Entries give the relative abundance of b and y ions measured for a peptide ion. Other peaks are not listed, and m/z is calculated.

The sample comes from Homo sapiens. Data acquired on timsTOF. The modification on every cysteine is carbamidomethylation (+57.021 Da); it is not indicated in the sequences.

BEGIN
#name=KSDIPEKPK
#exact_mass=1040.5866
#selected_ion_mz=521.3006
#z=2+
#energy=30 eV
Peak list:
244.166 <5405> <y2+>
331.161 <9999> <b3+>
372.261 <6293> <y3+>
444.245 <5703> <b4+>
598.356 <3332> <y5+>
670.341 <2741> <b6+>
711.440 <4814> <y6+>
798.436 <3703> <b7+>
826.467 <8739> <y7+>
895.488 <2593> <b8+>
913.499 <4887> <y8+>
END

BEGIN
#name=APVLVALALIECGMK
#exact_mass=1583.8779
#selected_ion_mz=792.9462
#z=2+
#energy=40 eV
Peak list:
268.166 <4240> <b3+>
335.175 <4240> <y3+>
381.250 <3508> <b4+>
480.318 <9999> <b5+>
495.205 <4606> <y4+>
551.355 <8793> <b6+>
624.248 <7016> <y5+>
664.439 <4397> <b7+>
735.476 <4502> <b8+>
737.332 <7695> <y6+>
848.560 <3820> <b9+>
850.416 <4397> <y7+>
921.453 <8217> <y8+>
961.644 <2566> <b10+>
1034.537 <7641> <y9+>
1105.574 <5288> <y10+>
1204.643 <3403> <y11+>
1317.727 <1780> <y12+>
1416.795 <4763> <y13+>
END

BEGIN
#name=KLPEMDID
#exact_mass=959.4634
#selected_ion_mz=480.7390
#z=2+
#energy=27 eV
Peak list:
242.186 <1015> <b2+>
247.129 <3249> <y2+>
339.239 <1752> <b3+>
362.156 <736> <y3+>
468.282 <1421> <b4+>
599.322 <4340> <b5+>
714.349 <9999> <b6+>
719.292 <3503> <y6+>
827.433 <2766> <b7+>
832.376 <1269> <y7+>
END

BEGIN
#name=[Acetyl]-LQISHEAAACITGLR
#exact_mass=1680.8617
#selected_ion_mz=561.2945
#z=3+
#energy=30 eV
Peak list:
280.182 <6869> <y5++>
284.160 <3132> <b2+>
311.171 <5605> <b5++>
345.224 <4545> <y3+>
360.197 <6567> <y6++>
375.693 <4243> <b6++>
397.245 <1717> <b3+>
411.211 <3586> <b7++>
446.272 <9140> <y4+>
446.730 <6718> <b8++>
482.248 <6264> <b9++>
484.277 <5405> <b4+>
531.274 <4040> <y10++>
559.356 <9999> <y5+>
562.264 <5502> <b10++>
599.804 <5302> <y11++>
621.336 <2878> <b5+>
643.320 <3838> <y12++>
669.330 <3283> <b12++>
699.862 <6664> <y13++>
719.387 <8031> <y6+>
750.378 <4948> <b6+>
763.891 <9193> <y14++>
790.424 <3889> <y7+>
821.415 <2171> <b7+>
861.461 <3232> <y8+>
892.452 <5048> <b8+>
932.498 <3232> <y9+>
963.489 <5253> <b9+>
1061.541 <2171> <y10+>
1123.520 <9394> <b10+>
1285.632 <4494> <y12+>
END

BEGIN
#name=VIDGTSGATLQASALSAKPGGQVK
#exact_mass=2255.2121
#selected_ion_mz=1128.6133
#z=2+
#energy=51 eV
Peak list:
488.283 <8495> <y5+>
585.336 <8173> <y6+>
701.346 <4087> <b8+>
713.430 <4731> <y7+>
784.468 <5698> <y8+>
802.394 <5161> <b9+>
871.500 <9999> <y9+>
984.584 <5590> <y10+>
1055.621 <5483> <y11+>
1114.574 <4946> <b12+>
1142.653 <5483> <y12+>
1201.606 <7201> <b13+>
1213.690 <8173> <y13+>
1341.749 <5053> <y14+>
1472.759 <9462> <b16+>
END

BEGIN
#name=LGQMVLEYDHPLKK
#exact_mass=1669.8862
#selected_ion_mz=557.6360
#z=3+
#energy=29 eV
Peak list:
275.208 <6127> <y2+>
299.171 <7402> <b3+>
388.292 <3186> <y3+>
430.212 <2353> <b4+>
450.751 <6274> <y7++>
485.345 <7304> <y4+>
515.272 <2744> <y8++>
529.280 <2744> <b5+>
571.814 <7890> <y9++>
621.348 <9950> <y10++>
622.404 <2695> <y5+>
642.308 <4018> <b11++>
686.868 <3430> <y11++>
737.430 <2549> <y6+>
750.898 <4804> <y12++>
771.407 <5048> <b7+>
779.408 <9999> <y13++>
900.494 <2353> <y7+>
1029.536 <4655> <y8+>
1142.620 <1520> <y9+>
1241.689 <1814> <y10+>
END